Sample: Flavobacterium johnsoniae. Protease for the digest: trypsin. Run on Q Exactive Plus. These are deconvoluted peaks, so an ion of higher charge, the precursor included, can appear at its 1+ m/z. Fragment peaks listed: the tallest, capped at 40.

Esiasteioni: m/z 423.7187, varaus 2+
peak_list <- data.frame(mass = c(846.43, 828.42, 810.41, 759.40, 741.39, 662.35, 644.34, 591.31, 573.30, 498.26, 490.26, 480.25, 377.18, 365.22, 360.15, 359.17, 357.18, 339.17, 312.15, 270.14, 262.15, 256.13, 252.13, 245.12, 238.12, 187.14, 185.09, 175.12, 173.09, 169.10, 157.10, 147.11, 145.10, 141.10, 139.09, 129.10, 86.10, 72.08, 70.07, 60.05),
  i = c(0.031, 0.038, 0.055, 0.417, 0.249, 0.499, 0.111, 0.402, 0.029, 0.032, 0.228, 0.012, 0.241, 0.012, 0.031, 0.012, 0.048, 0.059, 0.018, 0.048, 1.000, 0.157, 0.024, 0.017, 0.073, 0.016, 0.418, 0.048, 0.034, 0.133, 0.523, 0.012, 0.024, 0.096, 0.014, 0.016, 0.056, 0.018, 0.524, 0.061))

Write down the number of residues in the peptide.
8 amino acid residues.

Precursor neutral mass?
It comes to 845.423 Da, via (m/z − 1.00728) × 2.

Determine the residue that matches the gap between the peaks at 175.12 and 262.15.
Between the peaks lies a gap of 87.03, matching serine (S), for which the residue mass is 87.03.

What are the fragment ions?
{"175.12": "y1", "262.15": "y2", "377.18": "y3", "490.26": "y4", "157.10": "b2", "357.18": "b4", "245.12": "y2-NH3", "359.17": "y3-H2O", "360.15": "y3-NH3", "139.09": "b2-H2O", "339.17": "b4-H2O", "129.10": "a2", "846.43": "prec", "60.05": "S immonium", "72.08": "V immonium", "86.10": "L/I immonium"}

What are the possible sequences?
GVAELDSR (confident, 99%)

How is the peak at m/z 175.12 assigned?
m/z 175.12: y1, the last residue (R), charge 1+.

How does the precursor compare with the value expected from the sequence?
The calculated m/z comes out at 423.7194, for an error of -1.7 ppm.